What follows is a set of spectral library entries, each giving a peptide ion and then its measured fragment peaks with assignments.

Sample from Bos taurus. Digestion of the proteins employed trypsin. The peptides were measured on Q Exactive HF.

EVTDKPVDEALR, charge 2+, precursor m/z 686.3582
102.055:1 a1
129.102:43
175.119:8 y1
183.113:5
199.071:1 internal TD-H2O
201.123:21 a2
209.091:1
211.108:6 b2-H2O
217.082:5 internal TD
226.118:10
229.118:12 b2
244.129:12 internal DK
288.202:1 y2
294.143:1
309.155:2
312.155:7 b3-H2O
327.166:8 internal TDK-H2O
330.165:3 b3
345.176:8 internal TDK
359.239:5 y3
363.165:1
381.177:2
400.219:3 y7++
409.172:3
427.183:4 b4-H2O
445.192:5 b4
455.753:1 y8-NH3++
464.266:14 y8++
488.282:14 y4
521.777:2 y9++
537.264:1
555.277:1 b5-H2O
563.299:2 y10-H2O++
563.794:1 y10-NH3++
572.302:20 y10++
573.285:2 b5
603.309:5 y5
621.836:6 y11++
668.344:4
677.352:34 precursor-H2O++
702.374:4 y6
782.405:2 y7-NH3
799.429:100 y7
866.425:1 b8-H2O
884.433:3 b8
927.523:10 y8
1042.549:8 y9
1143.599:10 y10
Reliability: 0.99